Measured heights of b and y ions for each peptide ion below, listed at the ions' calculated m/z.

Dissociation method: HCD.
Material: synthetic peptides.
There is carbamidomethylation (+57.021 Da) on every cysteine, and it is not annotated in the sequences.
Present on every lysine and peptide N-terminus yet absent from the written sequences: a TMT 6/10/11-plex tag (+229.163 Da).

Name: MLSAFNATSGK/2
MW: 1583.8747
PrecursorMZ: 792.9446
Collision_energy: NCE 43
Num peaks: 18
361.2107 100 b1+
376.2757 22 y1+
433.2972 30 y2+
474.2948 50 b2+
520.3292 31 y3+
561.3268 60 b3+
621.3769 24 y4+
632.3639 44 b4+
692.4140 17 y5+
779.4323 21 b5+
806.4570 14 y6+
893.4752 27 b6+
953.5254 12 y7+
964.5123 8 b7+
1024.5625 5 y8+
1065.5601 4 b8+
1111.5945 6 y9+
1224.6786 6 y10+

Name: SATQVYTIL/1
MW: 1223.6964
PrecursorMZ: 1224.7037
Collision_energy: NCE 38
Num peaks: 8
317.2022 19 b1+
388.2393 25 b2+
489.2870 38 b3+
617.3456 100 b4+
716.4140 45 b5+
879.4774 22 b6+
980.5250 9 b7+
1093.6091 1 b8+

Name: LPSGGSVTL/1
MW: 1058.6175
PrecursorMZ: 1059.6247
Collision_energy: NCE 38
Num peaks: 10
233.1496 6 y2+
343.2543 100 b1+
440.3070 7 b2+
527.3391 9 b3+
584.3605 7 b4+
641.3820 9 b5+
717.3777 11 y8+
728.4140 21 b6+
827.4824 7 b7+
928.5301 3 b8+

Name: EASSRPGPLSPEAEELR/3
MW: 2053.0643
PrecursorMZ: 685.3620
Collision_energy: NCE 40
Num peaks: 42
175.1190 77 y1+
288.2030 100 y2+
359.2128 24 b1+
380.7112 21 b5++
417.2456 22 y3+
422.2140 6 y7++
429.2375 2 b6++
430.2499 16 b2+
457.7483 5 b7++
506.2747 3 b8++
517.2819 22 b3+
546.2882 4 y4+
562.8167 9 b9++
570.7984 3 y10++
599.3091 1 y11++
604.3140 18 b4+
606.3327 27 b10++
617.3253 39 y5+
647.8355 5 y12++
654.8591 2 b11++
719.3804 69 b12++
725.8860 3 y13++
746.3679 11 y6+
754.8990 33 b13++
760.4151 6 b5+
769.4021 3 y14++
812.9181 4 y15++
819.4202 61 b14++
843.4207 62 y7+
848.4366 26 y16++
883.9415 47 b15++
914.4893 2 b7+
930.4527 42 y8+
940.4836 13 b16++
1011.5421 1 b8+
1043.5367 15 y9+
1124.6261 2 b9+
1140.5895 19 y10+
1197.6110 16 y11+
1211.6582 4 b10+
1294.6637 58 y12+
1437.7535 2 b12+

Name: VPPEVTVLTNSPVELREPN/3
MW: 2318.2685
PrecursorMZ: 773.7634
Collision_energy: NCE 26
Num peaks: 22
133.0608 8 y1+
230.1135 39 y2+
329.2386 16 b1+
477.2562 29 y8++
515.2573 47 y4+
520.7722 8 y9++
628.3413 24 y5+
652.3867 16 b4+
751.4551 16 b5+
757.3839 26 y6+
852.5028 32 b6+
856.4523 13 y7+
951.5712 39 b7+
953.5051 100 y8+
981.0671 13 b16++
1040.5371 34 y9+
1045.5884 47 b17++
1064.6553 13 b8+
1154.5801 21 y10+
1255.6277 21 y11+
1279.7460 8 b10+
1366.7780 11 b11+

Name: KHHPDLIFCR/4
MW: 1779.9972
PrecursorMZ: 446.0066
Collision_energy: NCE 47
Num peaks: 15
175.1190 100 y1+
287.8535 2 b3+++
294.2177 38 b1++
335.1496 16 y2+
358.5467 6 b5+++
362.7471 54 b2++
431.2766 20 b3++
482.2180 39 y3+
537.3165 12 b5++
587.4281 35 b1+
595.3021 18 y4+
708.3862 23 y5+
724.4870 10 b2+
823.4131 13 y6+
1299.7937 2 b7+

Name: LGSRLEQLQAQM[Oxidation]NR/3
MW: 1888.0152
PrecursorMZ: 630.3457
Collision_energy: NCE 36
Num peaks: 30
175.1190 51 y1+
289.1619 19 y2+
322.2081 26 b4++
343.2543 19 b1+
378.7501 3 b5++
400.2757 8 b2+
436.1973 3 y3+
443.2714 46 b6++
487.3078 8 b3+
507.3007 35 b7++
563.8427 35 b8++
564.2559 5 y4+
627.8720 100 b9++
635.2930 15 y5+
643.4089 3 b4+
663.3906 59 b10++
727.4199 74 b11++
763.3516 15 y6+
773.8914 5 y13++
800.9376 7 b12++
857.9590 12 b13++
876.4356 8 y7+
885.5355 8 b6+
1004.4942 9 y8+
1013.5941 5 b7+
1126.6782 7 b8+
1133.5367 3 y9+
1246.6208 1 y10+
1254.7367 5 b9+
1325.7739 7 b10+